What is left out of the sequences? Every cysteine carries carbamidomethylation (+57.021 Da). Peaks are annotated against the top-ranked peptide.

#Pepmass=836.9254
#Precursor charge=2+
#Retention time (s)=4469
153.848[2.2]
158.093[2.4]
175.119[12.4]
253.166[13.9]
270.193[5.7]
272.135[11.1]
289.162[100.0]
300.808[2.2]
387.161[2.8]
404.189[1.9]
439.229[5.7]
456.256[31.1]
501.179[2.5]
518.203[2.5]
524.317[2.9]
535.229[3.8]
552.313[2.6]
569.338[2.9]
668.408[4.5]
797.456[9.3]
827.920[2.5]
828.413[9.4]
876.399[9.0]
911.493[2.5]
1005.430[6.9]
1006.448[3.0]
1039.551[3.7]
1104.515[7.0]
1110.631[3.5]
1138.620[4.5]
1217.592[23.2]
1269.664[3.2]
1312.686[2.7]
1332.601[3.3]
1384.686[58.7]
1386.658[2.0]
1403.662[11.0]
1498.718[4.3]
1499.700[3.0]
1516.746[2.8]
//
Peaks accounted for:
y(1): 175.119
y(2): 289.162
y(3): 404.189
y(4): 535.229
y(7): 876.399
y(8): 1005.430
y(9): 1104.515
y(10): 1217.592
y(12): 1403.662
b(2): 270.193
b(4): 456.256
b(5): 569.338
b(6): 668.408
b(7): 797.456
b(8): 911.493
b(9): 1039.551
b(10): 1138.620
b(11): 1269.664
b(12): 1384.686
b(13): 1498.718
y(1)-NH3: 158.093
y(2)-NH3: 272.135
y(3)-NH3: 387.161
y(4)-NH3: 518.203
b(2)-NH3: 253.166
b(4)-NH3: 439.229
b(5)-NH3: 552.313
a(10): 1110.631
precursor-H2O^2+: 827.920
precursor-NH3^2+: 828.413
Candidate sequences:
* IRADIVENQVMDNR - 0.99
Modifications: none
Monoisotopic mass: 1671.8363 Da
Mass error: -0.0 ppm
Intensity explained: 93%
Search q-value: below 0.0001
Observed mass: 1671.836 Da
Order not fixed by the main ion series: I1-R2, A3-D4

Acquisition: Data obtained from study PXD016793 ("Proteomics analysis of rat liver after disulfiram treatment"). The sample material stems from Rattus norvegicus. The sample: strain: Sprague-Dawley; material: liver; treatment: disulfiram; dose: 100 mg/kg body weight; medium: standard diet; time: 12 weeks. Digestion protease: trypsin. Run on Q Exactive, fragmented with HCD.